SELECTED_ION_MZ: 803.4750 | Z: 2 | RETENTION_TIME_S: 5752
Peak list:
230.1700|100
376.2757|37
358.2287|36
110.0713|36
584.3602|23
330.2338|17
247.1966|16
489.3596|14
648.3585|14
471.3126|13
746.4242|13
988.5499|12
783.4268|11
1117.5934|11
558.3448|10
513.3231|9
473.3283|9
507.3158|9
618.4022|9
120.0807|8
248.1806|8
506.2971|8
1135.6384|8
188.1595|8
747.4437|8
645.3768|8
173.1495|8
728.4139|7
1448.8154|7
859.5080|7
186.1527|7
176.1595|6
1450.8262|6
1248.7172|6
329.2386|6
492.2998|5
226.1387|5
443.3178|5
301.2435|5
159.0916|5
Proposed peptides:
* [TMT6plex]-QLSSTIEELK[TMT6plex] (confidence 0.99)
Mods: a TMT 6/10/11-plex tag on the N-terminus and a TMT 6/10/11-plex tag on K10; Formula: C65[13C]8H126N14[15N]2O23; Matched intensity: 59%; Bonds covered: 9 of 9; Species: Mus musculus; Neutral mass: 1604.935 Da
Peak annotations: {"y1": 376.2757, "y2": 489.3596, "y3": 618.4022, "y4": 747.4437, "y8": 1135.6384, "y9": 1248.7172, "b1": 358.2287, "b2": 471.3126, "b3": 558.3448, "b4": 645.3768, "b5": 746.4242, "b6": 859.5080, "b7": 988.5499, "b8": 1117.5934, "b5-H2O": 728.4139, "a1": 330.2338, "a2": 443.3178, "tag ion": 230.1700}

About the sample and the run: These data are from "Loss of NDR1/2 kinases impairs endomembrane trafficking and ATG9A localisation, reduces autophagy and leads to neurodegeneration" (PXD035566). Sample from Mus musculus. Sample details: strain: C57BL/6J background; material: hippocampus; time: postnatal day 20; extract: total proteome (phospho-enrichment flow-through), high-pH reversed-phase fraction; tmt mix: 5 control and 5 Ndr1/2 double knockout hippocampi; fraction: high-pH fraction 4. The sample was digested using trypsin. Fragmentation by HCD; spectra measured on Orbitrap Eclipse.